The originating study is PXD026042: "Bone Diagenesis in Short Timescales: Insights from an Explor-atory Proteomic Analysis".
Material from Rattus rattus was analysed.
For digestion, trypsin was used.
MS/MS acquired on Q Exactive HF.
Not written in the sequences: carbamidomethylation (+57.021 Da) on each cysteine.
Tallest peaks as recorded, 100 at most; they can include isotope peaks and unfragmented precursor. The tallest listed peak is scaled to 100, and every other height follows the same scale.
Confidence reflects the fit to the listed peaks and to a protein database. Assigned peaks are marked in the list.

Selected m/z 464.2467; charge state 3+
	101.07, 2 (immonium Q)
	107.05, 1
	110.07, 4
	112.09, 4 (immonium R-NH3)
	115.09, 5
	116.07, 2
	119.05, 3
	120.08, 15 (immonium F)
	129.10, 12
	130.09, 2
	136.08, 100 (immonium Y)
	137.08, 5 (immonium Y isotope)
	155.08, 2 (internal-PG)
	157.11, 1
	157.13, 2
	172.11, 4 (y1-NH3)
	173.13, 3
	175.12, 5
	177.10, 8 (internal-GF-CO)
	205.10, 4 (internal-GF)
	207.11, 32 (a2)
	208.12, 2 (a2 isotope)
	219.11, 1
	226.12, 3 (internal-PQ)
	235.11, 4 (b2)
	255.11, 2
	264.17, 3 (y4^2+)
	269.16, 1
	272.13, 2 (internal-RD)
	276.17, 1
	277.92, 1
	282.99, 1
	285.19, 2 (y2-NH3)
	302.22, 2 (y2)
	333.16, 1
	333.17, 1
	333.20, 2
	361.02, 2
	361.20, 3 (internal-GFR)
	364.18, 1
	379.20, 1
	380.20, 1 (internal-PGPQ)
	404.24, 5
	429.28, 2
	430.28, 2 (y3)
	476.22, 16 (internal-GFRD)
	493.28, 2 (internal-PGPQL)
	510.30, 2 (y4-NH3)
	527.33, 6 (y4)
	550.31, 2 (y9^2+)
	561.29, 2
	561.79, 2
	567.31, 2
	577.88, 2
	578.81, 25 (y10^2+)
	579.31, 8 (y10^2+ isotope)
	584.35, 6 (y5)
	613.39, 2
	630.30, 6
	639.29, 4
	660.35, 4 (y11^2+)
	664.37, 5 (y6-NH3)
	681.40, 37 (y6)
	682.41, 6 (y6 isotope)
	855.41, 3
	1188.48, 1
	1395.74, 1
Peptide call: AYGFRDPGPQLR(me)
Confidence: 75%